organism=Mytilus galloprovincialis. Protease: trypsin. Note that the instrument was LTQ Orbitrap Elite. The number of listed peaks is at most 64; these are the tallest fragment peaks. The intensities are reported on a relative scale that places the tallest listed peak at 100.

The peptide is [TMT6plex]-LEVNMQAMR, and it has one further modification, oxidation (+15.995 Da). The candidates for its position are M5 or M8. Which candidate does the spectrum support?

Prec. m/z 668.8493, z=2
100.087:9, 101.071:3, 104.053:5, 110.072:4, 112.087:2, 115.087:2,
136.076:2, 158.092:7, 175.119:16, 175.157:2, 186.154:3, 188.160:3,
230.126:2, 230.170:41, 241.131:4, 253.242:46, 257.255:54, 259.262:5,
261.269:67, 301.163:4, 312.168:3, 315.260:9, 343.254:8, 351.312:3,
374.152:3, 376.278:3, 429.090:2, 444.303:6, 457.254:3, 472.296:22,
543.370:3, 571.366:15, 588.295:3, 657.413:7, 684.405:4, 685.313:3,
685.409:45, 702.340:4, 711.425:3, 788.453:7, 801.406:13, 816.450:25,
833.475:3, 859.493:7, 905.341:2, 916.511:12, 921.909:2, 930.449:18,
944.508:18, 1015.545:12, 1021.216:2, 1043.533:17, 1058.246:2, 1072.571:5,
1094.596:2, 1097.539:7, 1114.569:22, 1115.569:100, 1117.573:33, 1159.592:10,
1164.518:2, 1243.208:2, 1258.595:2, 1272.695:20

Evidence: b_5 at 816.450, b_6 at 944.508 and b_7 at 1015.545. Fits M8. Does not fit M5. The modification sits at M8, so the peptide is [TMT6plex]-LEVNMQAM[Oxidation]R.

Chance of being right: 99%
Peak annotations: 175.12 is y_1 | 343.25 is b_1 | 472.30 is b_2 | 571.37 is b_3 | 685.41 is b_4 | 816.45 is b_5 | 944.51 is b_6 | 1015.55 is b_7 | 158.09 is y_1-NH3 | 457.25 is y_4-CH4SO | 588.30 is y_5-CH4SO | 702.34 is y_6-CH4SO | 801.41 is y_7-CH4SO | 930.45 is y_8-CH4SO | 315.26 is a_1 | 444.30 is a_2 | 543.37 is a_3 | 657.41 is a_4 | 788.45 is a_5 | 916.51 is a_6 | 374.15 is int NMQ | 101.07 is imm. Q | 104.05 is imm. M | 112.09 is imm. R-NH3 | 230.17 is tag ion